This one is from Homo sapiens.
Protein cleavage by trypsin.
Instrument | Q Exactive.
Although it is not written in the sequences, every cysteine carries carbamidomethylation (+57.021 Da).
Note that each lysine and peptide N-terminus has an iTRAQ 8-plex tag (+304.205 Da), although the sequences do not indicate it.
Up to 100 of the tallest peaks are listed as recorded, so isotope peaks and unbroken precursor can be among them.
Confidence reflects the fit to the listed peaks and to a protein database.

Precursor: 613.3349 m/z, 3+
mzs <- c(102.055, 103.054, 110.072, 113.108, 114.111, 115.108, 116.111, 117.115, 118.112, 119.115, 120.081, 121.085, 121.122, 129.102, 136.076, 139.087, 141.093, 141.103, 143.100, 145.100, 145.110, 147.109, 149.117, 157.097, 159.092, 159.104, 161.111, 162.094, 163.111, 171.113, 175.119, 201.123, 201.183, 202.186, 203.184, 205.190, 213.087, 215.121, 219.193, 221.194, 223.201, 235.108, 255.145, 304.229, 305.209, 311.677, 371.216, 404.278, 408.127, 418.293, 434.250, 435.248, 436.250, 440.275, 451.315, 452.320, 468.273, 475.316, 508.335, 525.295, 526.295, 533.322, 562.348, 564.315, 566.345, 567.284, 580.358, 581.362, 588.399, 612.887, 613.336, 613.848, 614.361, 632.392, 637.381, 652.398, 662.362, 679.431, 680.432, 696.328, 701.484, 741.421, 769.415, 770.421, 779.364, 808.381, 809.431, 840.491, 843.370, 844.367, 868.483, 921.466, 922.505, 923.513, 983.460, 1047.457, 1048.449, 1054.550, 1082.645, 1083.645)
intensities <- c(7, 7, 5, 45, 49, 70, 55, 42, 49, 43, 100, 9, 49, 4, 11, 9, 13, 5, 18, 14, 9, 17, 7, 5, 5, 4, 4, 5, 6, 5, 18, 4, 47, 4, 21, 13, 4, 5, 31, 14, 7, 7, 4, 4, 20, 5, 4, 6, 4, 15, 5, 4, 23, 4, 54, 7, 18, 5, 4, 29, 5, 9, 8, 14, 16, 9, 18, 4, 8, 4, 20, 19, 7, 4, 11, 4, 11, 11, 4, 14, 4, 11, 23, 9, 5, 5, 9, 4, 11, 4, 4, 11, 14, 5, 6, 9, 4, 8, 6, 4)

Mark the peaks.
115.11 tag reporter, 116.11 tag reporter, 451.32 y1, 121.12 tag reporter, 118.11 tag reporter, 114.11 tag reporter, 113.11 tag reporter, 119.12 tag reporter, 117.12 tag reporter, 525.30 b2, 769.42 b4, 305.21 cleaved tag, 613.34 precursor^3, 468.27 b1, 566.35 y2, 136.08 imm. Y, 637.38 y3, 741.42 a4, 770.42 b4 M+1, 1054.55 b7, 452.32 y1 M+1, 526.30 b2 M+1, 440.28 a1, 840.49 a5, 868.48 b5

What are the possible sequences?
{"YGPFVADFADK": "99%"}

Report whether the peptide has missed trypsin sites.
None.

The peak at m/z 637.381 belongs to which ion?
The ion y3 gives the peak at m/z 637.381; it corresponds to the last 3 residues (ADK), charge 1+.

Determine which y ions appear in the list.
y1, y2 and y3.